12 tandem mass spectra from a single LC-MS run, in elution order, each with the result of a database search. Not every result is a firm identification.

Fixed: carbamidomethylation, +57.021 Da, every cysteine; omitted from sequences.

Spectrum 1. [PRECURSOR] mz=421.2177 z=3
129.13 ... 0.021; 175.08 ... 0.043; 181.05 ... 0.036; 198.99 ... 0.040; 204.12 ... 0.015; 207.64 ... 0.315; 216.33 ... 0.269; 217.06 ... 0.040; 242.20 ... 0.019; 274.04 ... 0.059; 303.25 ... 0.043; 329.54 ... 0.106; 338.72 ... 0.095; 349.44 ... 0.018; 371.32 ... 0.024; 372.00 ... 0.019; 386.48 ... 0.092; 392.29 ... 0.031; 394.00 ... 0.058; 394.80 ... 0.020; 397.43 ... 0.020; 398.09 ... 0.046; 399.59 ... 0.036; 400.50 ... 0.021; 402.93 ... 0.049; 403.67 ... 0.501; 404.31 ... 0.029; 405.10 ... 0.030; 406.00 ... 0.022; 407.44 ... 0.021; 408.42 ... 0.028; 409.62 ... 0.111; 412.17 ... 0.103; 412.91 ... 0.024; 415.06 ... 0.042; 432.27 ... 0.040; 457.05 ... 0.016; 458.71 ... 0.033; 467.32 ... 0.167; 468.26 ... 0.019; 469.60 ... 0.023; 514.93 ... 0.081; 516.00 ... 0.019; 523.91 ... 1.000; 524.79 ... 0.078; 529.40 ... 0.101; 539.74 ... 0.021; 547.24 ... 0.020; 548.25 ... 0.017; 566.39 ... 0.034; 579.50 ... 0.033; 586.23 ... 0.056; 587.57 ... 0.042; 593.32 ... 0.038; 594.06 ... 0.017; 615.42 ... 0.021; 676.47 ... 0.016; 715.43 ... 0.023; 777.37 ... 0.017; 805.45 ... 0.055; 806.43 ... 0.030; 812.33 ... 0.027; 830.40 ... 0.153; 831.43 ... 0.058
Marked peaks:
m/z 175.08: y1
m/z 303.25: y2
m/z 432.27: y3
m/z 547.24: y4
m/z 338.72: y5^2
m/z 805.45: y6
m/z 403.67: y6^2
m/z 467.32: y7^2
m/z 523.91: y8^2
m/z 216.33: b2
m/z 586.23: b5
m/z 715.43: b6
m/z 830.40: b7
m/z 529.40: y4-H2O
m/z 514.93: y8-H2O^2
m/z 386.48: y9-H2O^3
m/z 806.43: y6 isotope
m/z 831.43: b7 isotope
Possible sequences:
1) SQLKEEDEKR: high
Calculated mass: 1260.6310 Da
Backbone bonds with an ion: 8 of 9
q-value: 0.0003

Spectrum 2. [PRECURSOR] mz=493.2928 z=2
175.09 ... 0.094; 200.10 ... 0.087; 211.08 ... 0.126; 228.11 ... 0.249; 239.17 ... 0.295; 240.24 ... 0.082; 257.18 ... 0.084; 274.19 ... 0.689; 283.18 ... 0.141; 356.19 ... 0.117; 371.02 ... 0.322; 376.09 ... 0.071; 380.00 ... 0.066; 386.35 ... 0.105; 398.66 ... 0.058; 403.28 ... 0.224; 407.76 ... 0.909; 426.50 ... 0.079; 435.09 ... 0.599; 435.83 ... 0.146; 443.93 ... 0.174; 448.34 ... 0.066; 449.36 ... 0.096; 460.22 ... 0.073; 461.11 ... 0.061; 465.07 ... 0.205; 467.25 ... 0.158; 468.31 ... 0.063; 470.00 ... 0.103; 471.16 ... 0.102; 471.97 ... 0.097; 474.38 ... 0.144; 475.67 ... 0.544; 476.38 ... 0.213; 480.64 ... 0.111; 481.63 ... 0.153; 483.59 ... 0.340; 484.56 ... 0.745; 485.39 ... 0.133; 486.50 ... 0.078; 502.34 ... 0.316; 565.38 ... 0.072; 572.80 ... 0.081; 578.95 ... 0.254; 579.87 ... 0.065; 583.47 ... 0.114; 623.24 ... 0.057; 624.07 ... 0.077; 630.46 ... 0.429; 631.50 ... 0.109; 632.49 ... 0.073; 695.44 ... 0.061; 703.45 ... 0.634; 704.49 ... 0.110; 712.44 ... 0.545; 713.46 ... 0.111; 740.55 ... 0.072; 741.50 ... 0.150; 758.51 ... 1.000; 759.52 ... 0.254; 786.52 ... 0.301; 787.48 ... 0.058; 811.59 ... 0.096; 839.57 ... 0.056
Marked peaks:
m/z 175.09: y1
m/z 274.19: y2
m/z 403.28: y3
m/z 502.34: y4
m/z 630.46: y5
m/z 758.51: y6
m/z 380.00: y6^2
m/z 443.93: y7^2
m/z 228.11: b2
m/z 356.19: b3
m/z 583.47: b5
m/z 712.44: b6
m/z 811.59: b7
m/z 257.18: y2-NH3
m/z 740.55: y6-H2O
m/z 741.50: y6-NH3
m/z 211.08: b2-NH3
m/z 467.25: b4-NH3
m/z 565.38: b5-H2O
m/z 695.44: b6-NH3
m/z 200.10: a2
m/z 484.56: p-H2O^2
m/z 468.31: b4-NH3 isotope
m/z 631.50: y5 isotope
m/z 713.46: b6 isotope
m/z 759.52: y6 isotope
Possible sequences:
1) VQQKVEVR: high
Calculated mass: 984.5716 Da
Backbone bonds with an ion: 7 of 7
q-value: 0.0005

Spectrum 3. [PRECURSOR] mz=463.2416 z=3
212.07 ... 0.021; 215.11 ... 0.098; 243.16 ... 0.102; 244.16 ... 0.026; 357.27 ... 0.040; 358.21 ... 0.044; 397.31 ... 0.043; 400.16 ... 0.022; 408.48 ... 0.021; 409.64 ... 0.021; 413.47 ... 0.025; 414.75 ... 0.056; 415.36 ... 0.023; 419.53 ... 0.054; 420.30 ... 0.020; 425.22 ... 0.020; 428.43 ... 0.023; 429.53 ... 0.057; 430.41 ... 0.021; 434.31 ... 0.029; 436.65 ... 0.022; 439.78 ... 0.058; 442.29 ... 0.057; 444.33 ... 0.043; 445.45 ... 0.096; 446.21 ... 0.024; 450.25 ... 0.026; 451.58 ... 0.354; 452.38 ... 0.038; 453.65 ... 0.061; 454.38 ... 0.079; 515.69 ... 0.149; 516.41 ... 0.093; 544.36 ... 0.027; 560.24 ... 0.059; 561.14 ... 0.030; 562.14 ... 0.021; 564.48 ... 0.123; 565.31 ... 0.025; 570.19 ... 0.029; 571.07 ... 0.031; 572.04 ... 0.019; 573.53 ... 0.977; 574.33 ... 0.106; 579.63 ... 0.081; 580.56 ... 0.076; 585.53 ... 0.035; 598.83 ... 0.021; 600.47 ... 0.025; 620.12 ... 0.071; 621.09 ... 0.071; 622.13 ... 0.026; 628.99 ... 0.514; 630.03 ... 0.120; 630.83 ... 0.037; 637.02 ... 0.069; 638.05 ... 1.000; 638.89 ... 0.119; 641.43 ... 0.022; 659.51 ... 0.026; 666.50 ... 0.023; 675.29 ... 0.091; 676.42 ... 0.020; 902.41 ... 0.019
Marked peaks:
m/z 397.31: y3
m/z 560.24: y4
m/z 675.29: y5
m/z 902.41: y7
m/z 451.58: y7^2
m/z 515.69: y8^2
m/z 573.53: y9^2
m/z 638.05: y10^2
m/z 243.16: b2
m/z 358.21: b3
m/z 564.48: y9-H2O^2
m/z 628.99: y10-H2O^2
m/z 215.11: a2
m/z 676.42: y5 isotope
Possible sequences:
1) IEDKVKDYYSK: high
Calculated mass: 1386.7031 Da
Backbone bonds with an ion: 7 of 10
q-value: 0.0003

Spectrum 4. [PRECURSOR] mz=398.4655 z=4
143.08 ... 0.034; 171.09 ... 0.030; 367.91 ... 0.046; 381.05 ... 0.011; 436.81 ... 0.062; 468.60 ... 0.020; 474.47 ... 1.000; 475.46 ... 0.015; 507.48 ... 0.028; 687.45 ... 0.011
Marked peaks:
m/z 367.91: y5^2
m/z 436.81: y10^3
m/z 474.47: y11^3
m/z 507.48: y12^3
m/z 171.09: b2
m/z 143.08: a2
Possible sequences:
1) AVLSKQDDFKHFR: fairly high
Calculated mass: 1589.8314 Da
Backbone bonds with an ion: 4 of 12
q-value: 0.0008

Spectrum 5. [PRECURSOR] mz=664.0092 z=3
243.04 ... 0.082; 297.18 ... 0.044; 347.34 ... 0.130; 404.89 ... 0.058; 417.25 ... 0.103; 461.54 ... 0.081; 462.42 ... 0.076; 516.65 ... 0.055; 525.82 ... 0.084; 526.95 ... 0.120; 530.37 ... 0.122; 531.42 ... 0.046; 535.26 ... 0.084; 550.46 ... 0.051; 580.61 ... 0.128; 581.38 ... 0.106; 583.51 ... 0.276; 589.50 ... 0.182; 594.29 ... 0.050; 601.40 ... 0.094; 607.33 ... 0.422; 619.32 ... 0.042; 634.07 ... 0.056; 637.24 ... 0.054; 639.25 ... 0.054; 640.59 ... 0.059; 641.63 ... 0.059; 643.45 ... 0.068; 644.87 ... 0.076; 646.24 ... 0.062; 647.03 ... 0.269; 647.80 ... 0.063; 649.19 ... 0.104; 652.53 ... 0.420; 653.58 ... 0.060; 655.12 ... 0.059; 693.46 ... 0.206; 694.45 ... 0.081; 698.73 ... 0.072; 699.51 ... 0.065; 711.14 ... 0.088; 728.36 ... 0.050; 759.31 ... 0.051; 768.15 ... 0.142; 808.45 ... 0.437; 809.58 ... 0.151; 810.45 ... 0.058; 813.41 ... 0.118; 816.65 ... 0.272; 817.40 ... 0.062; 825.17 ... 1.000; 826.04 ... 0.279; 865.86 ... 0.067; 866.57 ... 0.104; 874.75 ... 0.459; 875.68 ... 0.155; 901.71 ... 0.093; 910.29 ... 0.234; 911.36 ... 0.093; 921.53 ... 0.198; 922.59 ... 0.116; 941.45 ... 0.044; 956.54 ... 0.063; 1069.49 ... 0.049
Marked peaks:
m/z 417.25: y3
m/z 530.37: y4
m/z 693.46: y5
m/z 347.34: y5^2
m/z 808.45: y6
m/z 404.89: y6^2
m/z 921.53: y7
m/z 589.50: y9^2
m/z 647.03: y10^2
m/z 711.14: y11^2
m/z 768.15: y12^2
m/z 825.17: y13^2
m/z 874.75: y14^2
m/z 910.29: y15^2
m/z 607.33: y15^3
m/z 243.04: b3
m/z 813.41: b8
m/z 941.45: b9
m/z 1069.49: b10
m/z 535.26: b10^2
m/z 649.19: b12^2
m/z 531.42: y4 isotope
m/z 694.45: y5 isotope
m/z 809.58: y6 isotope
m/z 922.59: y7 isotope
Possible sequences:
1) GNAVNNKDQQIDYLKNR: high
Calculated mass: 1989.0028 Da
Backbone bonds with an ion: 13 of 16
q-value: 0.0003

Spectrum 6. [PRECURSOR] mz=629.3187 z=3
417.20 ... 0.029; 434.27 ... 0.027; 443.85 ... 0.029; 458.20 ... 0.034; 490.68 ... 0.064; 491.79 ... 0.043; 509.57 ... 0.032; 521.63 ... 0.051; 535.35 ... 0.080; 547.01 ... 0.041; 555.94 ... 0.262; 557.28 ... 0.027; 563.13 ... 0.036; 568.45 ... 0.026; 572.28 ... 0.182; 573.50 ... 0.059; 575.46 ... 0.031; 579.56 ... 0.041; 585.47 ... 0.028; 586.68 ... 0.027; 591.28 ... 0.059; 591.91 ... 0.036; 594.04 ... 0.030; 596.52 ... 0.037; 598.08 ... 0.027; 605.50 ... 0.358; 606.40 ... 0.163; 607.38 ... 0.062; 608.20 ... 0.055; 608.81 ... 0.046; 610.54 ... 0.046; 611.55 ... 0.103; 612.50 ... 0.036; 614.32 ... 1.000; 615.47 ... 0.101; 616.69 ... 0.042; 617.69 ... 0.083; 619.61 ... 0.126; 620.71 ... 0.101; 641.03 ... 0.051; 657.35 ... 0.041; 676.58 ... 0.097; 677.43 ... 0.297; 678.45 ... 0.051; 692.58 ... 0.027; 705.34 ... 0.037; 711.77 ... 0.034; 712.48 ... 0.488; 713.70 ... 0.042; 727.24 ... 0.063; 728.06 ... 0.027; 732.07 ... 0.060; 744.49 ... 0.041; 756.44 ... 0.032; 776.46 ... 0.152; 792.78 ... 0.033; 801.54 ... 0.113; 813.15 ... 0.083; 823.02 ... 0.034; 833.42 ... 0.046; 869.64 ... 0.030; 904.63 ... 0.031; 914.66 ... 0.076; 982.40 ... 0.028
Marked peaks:
m/z 434.27: y3
m/z 535.35: y4
m/z 677.43: y6
m/z 776.46: y7
m/z 904.63: y8
m/z 657.35: b5
m/z 555.94: b9^2
m/z 605.50: b10^2
m/z 676.58: b12^2
m/z 678.45: y6 isotope
Possible sequences:
1) KIM(ox)HMPDLQVAATCVR: low
2) KIMHM(ox)PDLQVAATCVR: low
The doubt is over which residue is modified.

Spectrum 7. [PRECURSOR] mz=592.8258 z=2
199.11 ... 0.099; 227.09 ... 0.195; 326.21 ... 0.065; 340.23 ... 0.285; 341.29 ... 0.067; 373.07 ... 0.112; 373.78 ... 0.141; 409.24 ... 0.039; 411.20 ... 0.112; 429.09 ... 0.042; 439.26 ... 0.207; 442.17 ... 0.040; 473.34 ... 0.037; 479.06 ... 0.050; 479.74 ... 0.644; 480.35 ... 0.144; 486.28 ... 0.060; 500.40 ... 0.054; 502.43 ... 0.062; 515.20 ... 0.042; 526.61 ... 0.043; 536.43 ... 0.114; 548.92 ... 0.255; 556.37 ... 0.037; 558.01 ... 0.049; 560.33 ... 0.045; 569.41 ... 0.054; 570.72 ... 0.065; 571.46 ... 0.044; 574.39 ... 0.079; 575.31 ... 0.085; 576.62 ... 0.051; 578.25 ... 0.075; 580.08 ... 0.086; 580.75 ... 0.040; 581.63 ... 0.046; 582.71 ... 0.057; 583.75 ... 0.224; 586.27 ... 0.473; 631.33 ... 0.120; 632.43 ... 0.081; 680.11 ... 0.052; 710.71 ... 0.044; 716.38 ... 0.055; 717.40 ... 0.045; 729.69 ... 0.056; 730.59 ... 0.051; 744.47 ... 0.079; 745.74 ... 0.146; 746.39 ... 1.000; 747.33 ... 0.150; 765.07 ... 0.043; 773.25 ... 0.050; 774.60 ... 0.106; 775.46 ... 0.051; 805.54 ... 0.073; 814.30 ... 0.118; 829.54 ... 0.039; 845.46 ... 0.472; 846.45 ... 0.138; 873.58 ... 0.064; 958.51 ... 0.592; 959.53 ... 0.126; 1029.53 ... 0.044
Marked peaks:
m/z 586.27: y5
m/z 746.39: y6
m/z 373.78: y6^2
m/z 845.46: y7
m/z 958.51: y8
m/z 479.74: y8^2
m/z 536.43: y9^2
m/z 227.09: b2
m/z 340.23: b3
m/z 439.26: b4
m/z 199.11: a2
m/z 411.20: a4
m/z 583.75: p-H2O^2
m/z 747.33: y6 isotope
m/z 846.45: y7 isotope
m/z 959.53: y8 isotope
Possible sequences:
1) IILVCPQGER: high
Calculated mass: 1183.6383 Da
Backbone bonds with an ion: 5 of 9
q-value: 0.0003

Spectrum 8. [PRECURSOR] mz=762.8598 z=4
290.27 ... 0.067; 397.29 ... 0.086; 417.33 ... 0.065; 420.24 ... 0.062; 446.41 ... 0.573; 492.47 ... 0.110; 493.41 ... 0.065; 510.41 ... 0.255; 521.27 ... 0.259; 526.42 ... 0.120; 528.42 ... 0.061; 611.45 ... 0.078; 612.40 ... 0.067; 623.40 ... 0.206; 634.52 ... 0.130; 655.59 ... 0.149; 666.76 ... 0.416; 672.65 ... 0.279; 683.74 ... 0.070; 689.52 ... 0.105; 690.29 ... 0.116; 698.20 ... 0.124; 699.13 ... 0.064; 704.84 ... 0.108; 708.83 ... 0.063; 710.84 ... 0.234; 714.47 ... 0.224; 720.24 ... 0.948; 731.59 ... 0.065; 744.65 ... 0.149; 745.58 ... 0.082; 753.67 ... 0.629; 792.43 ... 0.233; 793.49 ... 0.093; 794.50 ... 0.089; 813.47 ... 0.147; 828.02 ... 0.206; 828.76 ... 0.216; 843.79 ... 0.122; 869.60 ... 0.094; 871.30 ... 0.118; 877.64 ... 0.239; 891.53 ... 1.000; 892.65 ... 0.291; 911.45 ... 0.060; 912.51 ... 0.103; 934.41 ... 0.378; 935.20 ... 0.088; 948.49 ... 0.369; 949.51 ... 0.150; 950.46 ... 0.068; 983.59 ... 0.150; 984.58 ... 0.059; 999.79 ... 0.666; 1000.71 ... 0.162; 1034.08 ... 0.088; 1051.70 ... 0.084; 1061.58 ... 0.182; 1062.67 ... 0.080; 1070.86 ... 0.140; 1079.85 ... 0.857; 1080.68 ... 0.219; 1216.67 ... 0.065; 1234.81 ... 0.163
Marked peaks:
m/z 420.24: y3
m/z 521.27: y4
m/z 634.52: y5
m/z 891.53: y7
m/z 446.41: y7^2
m/z 1051.70: y8
m/z 526.42: y8^2
m/z 714.47: b12^2
m/z 828.02: b14^2
m/z 934.41: b16^2
m/z 999.79: b17^2
m/z 666.76: b17^3
m/z 1079.85: b18^2
m/z 720.24: b18^3
m/z 892.65: y7 isotope
Possible sequences:
1) IIHEHPDKQIESLNPDMCPCLTMNR: fairly high
Calculated mass: 3047.4086 Da
Backbone bonds with an ion: 8 of 24
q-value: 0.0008

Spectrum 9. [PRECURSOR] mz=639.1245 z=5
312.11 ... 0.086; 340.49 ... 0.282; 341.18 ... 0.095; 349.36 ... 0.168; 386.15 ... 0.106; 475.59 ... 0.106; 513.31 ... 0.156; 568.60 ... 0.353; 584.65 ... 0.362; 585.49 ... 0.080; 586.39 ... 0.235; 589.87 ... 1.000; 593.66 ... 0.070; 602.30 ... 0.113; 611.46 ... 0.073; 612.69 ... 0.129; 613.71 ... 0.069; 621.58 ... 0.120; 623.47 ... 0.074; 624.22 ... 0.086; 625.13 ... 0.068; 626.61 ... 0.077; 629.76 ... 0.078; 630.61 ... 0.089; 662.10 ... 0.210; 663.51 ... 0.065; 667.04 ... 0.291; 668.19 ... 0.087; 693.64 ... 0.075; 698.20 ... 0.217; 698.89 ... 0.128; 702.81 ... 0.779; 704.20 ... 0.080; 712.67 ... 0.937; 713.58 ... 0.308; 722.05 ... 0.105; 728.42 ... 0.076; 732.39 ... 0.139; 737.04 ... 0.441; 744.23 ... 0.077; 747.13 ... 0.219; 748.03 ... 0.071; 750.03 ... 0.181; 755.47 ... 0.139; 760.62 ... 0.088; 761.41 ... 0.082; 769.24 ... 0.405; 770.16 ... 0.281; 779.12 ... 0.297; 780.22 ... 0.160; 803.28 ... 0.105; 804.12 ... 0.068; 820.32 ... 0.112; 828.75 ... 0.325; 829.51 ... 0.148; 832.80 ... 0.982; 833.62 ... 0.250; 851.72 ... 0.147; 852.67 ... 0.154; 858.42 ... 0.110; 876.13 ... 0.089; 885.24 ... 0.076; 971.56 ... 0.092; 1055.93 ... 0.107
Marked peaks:
m/z 312.11: y2
m/z 349.36: y5^2
m/z 662.10: y11^2
m/z 712.67: y12^2
m/z 769.24: y13^2
m/z 386.15: b3
m/z 858.42: b7
m/z 971.56: b8
m/z 722.05: b12^2
m/z 828.75: b14^2
m/z 885.24: b15^2
m/z 624.22: b16^3
m/z 832.80: b22^3
m/z 779.12: b13^2 or y20^3
Possible sequences:
1) TFHPDMEIKVEDNVLTVARPSDQKEHR: high
Calculated mass: 3190.5829 Da
Backbone bonds with an ion: 9 of 26
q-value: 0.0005

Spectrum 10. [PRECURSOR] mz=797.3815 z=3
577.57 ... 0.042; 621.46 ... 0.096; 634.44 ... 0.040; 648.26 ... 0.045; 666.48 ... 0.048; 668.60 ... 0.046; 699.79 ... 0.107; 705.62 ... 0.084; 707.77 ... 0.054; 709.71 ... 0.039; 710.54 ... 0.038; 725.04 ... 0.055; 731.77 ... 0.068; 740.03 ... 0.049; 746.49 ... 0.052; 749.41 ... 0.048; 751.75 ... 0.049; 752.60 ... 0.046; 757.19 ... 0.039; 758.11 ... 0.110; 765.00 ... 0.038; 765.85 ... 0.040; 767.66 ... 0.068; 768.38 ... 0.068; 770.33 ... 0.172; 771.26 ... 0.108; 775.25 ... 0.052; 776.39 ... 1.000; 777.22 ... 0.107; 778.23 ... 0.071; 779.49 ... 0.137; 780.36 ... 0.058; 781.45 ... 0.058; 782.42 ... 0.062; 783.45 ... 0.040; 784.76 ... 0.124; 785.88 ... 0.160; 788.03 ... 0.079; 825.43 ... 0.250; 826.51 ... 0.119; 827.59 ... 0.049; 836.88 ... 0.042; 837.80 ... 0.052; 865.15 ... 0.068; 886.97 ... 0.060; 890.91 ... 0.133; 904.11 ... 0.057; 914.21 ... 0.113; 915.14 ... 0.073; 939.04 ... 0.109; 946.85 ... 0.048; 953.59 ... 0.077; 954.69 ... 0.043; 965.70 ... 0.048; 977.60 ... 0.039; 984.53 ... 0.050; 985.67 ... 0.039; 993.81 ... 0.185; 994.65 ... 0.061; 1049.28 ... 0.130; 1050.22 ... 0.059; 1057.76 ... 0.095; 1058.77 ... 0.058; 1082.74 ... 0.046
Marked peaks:
m/z 621.46: y5
m/z 768.38: y6
m/z 825.43: y7
m/z 953.59: y8
m/z 1082.74: y9
m/z 993.81: y17^2
m/z 1057.76: y18^2
m/z 705.62: y18^3
m/z 914.21: b16^2
m/z 826.51: y7 isotope
m/z 954.69: y8 isotope
Possible sequences:
1) M(ox)EQGTVKWFNAEKGFGFIER: high
Calculated mass: 2389.1525 Da
Backbone bonds with an ion: 8 of 19
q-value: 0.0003

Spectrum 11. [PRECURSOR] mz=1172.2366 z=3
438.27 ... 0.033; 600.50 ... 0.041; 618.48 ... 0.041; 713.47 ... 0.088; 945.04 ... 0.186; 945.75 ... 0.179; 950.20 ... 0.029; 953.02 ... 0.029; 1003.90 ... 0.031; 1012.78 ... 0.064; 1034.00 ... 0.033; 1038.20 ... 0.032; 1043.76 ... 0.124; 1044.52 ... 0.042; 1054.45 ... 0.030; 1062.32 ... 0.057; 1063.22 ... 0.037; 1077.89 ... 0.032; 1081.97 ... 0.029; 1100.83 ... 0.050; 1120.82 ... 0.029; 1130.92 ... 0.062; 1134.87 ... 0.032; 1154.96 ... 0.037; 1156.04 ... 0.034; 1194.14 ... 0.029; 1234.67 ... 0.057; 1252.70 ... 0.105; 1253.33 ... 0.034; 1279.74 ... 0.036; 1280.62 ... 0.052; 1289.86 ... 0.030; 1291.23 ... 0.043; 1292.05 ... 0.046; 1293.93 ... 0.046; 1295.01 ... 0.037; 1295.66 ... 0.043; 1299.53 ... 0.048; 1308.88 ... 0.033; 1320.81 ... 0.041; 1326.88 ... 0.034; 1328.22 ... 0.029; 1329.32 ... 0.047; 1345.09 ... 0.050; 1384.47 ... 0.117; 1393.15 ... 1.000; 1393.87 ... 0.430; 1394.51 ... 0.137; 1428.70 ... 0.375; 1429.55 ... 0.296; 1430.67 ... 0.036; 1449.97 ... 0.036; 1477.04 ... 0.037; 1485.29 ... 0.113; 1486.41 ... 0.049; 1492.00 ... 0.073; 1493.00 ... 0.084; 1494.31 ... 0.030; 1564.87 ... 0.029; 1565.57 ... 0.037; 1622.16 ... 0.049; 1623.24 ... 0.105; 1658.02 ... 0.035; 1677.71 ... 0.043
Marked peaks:
m/z 1492.00: y13
m/z 1034.00: y18^2
m/z 1062.32: y19^2
m/z 1130.92: y20^2
m/z 1308.88: y24^2
m/z 1393.15: y26^2
m/z 1428.70: y27^2
m/z 1043.76: y29^3
m/z 1449.97: b15
m/z 945.75: y8-H2O
m/z 713.47: b7-H2O
m/z 1493.00: y13 isotope
Possible sequences:
1) TGIDCLAPALGSVHGPYKGEPNLGFKEMEEIGK: fairly high
Calculated mass: 3513.7272 Da
Backbone bonds with an ion: 8 of 32
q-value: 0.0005

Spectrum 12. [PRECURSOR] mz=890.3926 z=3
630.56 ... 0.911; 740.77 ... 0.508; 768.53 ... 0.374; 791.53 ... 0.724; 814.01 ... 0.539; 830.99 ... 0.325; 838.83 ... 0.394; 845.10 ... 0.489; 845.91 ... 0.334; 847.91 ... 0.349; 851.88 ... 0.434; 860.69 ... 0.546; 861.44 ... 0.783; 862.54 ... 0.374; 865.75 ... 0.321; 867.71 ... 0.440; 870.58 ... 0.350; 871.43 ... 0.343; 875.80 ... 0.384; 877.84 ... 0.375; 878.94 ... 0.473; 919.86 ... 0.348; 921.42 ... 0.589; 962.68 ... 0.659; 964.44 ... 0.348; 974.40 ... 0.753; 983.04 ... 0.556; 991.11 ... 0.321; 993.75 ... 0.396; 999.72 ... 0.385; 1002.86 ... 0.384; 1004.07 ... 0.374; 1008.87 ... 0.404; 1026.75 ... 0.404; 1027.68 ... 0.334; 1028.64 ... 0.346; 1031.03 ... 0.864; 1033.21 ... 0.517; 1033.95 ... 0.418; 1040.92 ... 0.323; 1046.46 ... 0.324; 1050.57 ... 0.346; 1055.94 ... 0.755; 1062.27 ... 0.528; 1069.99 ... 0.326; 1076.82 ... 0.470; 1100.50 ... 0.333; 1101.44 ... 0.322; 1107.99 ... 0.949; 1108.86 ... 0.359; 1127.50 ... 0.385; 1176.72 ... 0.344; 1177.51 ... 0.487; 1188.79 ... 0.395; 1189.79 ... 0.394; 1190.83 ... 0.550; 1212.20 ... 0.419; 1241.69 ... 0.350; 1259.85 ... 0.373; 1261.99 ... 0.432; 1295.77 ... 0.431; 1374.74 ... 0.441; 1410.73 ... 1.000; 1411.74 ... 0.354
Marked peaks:
m/z 861.44: y7
m/z 630.56: y11^2
m/z 1374.74: y12
m/z 1008.87: y18^2
m/z 768.53: b6
m/z 1295.77: b11
m/z 1410.73: b12
m/z 1076.82: b19^2
m/z 1190.83: b21^2
m/z 962.68: y8 or b17^2
m/z 862.54: y7 isotope
m/z 1411.74: b12 isotope
Possible sequences:
1) LDM(ox)FMNVIDSLDPEATDVEDIDR: low
2) LDMFM(ox)NVIDSLDPEATDVEDIDR: low
The doubt is over which residue is modified.

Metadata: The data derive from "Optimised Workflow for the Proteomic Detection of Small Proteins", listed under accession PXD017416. The sample under study is from Bacillus subtilis subsp. subtilis str. 168. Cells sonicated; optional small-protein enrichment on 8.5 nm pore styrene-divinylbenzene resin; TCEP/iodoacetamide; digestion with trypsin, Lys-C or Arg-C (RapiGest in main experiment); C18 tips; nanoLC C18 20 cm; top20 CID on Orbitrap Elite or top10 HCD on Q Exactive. Experimental condition: strain: 168 trp+; material: cells (intracellular proteins); extract: Arg-C digest; method: LTQ Orbitrap Elite, CID. Digested with trypsin. Which fragmentation method? CID. Fragment tolerance: 0.5 m/z.